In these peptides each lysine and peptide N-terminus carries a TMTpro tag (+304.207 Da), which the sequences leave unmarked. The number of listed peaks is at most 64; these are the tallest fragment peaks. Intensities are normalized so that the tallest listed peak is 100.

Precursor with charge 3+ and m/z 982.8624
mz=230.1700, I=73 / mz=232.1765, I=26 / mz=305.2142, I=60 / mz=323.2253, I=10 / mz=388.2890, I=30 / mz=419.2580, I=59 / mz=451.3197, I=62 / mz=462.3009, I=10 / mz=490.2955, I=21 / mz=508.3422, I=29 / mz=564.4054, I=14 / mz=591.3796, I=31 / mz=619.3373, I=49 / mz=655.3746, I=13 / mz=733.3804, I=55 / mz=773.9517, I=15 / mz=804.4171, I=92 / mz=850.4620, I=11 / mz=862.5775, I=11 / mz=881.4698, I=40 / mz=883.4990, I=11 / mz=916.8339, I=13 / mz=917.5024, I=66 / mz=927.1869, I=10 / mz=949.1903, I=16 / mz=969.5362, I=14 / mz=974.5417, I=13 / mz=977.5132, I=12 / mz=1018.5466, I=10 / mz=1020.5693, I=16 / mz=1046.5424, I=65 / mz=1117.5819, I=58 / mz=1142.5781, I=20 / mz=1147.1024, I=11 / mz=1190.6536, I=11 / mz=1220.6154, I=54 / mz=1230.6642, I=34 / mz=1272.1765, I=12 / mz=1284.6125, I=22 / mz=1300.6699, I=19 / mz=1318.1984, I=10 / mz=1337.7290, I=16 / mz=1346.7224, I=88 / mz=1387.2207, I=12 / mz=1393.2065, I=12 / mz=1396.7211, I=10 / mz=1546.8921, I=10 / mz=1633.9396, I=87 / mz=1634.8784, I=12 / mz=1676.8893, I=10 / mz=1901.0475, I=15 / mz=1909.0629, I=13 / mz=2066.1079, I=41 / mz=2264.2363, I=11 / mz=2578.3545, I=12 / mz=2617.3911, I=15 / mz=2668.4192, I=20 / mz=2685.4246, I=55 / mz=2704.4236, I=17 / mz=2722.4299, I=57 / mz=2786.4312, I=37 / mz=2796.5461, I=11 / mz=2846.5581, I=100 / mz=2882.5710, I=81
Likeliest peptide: NAENAIEALKEYE[Dehydrated]PEM[Oxidation]GK
Confidence: possible, 45%
Could also be: NAENAIEALKE[Dehydrated]YEPEM[Oxidation]GK (possible, 45%)
Measured neutral mass: 2945.565 Da
Matched peaks (top candidate): intact tag 305.2142, b1 419.2580, y1 451.3197, a2 462.3009, b2 490.2955, y2 508.3422, y3-64 591.3796, b3 619.3373, y3 655.3746, b4 733.3804, b5 804.4171, y5 881.4698, b6 917.5024, b12-17^2 969.5362, a7 1018.5466, b7 1046.5424, b8 1117.5819, y8-64 1220.6154, b9 1230.6642, y8 1284.6125, y11 1901.0475, b13 2066.1079, y15-64 2264.2363

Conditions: The sample was taken from Mus musculus. Experimental condition: strain: C57BL/6J; genotype: wild type; mixed in run: ages 6, 15, 24 and 30 months. Peptides were generated by digestion with trypsin. The data come from Orbitrap Fusion Lumos.